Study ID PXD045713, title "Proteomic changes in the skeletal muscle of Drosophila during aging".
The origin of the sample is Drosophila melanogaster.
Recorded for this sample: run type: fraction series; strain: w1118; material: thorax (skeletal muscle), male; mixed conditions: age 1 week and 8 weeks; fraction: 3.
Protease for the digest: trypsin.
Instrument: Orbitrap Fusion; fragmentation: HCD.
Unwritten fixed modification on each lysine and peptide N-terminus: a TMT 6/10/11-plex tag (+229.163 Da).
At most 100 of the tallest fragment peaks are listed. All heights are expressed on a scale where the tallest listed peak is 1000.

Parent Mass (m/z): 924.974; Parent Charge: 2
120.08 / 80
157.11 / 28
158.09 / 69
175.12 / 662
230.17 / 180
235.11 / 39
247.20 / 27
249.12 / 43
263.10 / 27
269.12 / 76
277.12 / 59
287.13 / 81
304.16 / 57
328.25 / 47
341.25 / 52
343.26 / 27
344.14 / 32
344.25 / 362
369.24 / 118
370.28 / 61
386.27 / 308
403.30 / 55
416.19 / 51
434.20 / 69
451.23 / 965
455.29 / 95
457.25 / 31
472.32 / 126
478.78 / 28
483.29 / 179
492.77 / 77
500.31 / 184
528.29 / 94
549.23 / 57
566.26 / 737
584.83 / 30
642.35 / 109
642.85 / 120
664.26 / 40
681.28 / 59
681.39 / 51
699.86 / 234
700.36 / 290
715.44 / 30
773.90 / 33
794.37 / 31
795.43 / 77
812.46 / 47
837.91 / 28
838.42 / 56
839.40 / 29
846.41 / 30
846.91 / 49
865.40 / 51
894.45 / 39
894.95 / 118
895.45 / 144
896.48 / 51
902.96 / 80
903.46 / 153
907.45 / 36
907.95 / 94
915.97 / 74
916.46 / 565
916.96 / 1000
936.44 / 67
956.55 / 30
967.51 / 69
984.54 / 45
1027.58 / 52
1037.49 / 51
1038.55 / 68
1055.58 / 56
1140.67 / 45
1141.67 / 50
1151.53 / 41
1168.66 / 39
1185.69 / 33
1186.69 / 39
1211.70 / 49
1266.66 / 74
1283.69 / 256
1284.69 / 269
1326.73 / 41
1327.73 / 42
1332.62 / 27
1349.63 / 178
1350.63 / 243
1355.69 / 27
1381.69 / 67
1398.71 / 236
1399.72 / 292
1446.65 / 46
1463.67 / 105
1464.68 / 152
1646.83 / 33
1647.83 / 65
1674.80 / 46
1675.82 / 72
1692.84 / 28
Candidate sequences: {"RNPTNTAALDDFER": 0.99}
Mods: only the fixed ones | Formula: C75[13C]4H126N23[15N]O27 | Calculated monoisotopic mass: 1847.9329 Da | Explained intensity: 80% | Backbone bonds with an ion: 12 of 13 | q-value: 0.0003 | Protein: cAMP-dependent protein kinase catalytic subunit 1 (Pka-C1, P12370) | Taxon: Drosophila melanogaster | Observed mass: 1847.933 Da | Stretches of unproven order: P3-T4
Assigned peaks: precursor-NH3 2+ isotope at 916.96; y3 at 451.23; y4 at 566.26; y1 at 175.12; precursor-NH3 2+ at 916.46; b1 at 386.27; b11 isotope at 1399.72; b11 2+ isotope at 700.36; b10 isotope at 1284.69; b10 at 1283.69; y12 isotope at 1350.63; b11 at 1398.71; b11 2+ at 699.86; b2 at 500.31; cleaved tag at 230.17; b2-NH3 at 483.29; y12 at 1349.63; y13 isotope at 1464.68; a2 at 472.32; b10 2+ isotope at 642.85; b10 2+ at 642.35; y13 at 1463.67; b8 2+ at 528.29; y2-NH3 at 287.13; imm F at 120.08; b7 2+ at 492.77; b5-NH3 at 795.43; precursor-H2O 2+ at 915.97; b10-NH3 at 1266.66; y1-NH3 at 158.09; y3-NH3 at 434.20; b7-NH3 at 967.51; b8-NH3 at 1038.55; b11-NH3 at 1381.69; y8 at 936.44; y5 at 681.28; internal FE at 277.12; y4-NH3 at 549.23; y2 at 304.16; b13 2+ isotope at 838.42; b8 at 1055.58; a8 at 1027.58; y7 at 865.40; b6-NH3 at 896.48; b4-NH3 at 681.39; y9 at 1037.49; a9 isotope at 1141.67; b5 at 812.46; y13-NH3 at 1446.65; b7 at 984.54; a9 at 1140.67; internal FE-CO at 249.12; y10 at 1151.53; y5-NH3 at 664.26; b9 at 1168.66; internal DF-CO at 235.11; internal LDD at 344.14; y6 at 794.37; b9 2+ at 584.83; a7 at 956.55; b13 2+ at 837.91; y1-H2O at 157.11; internal DF at 263.10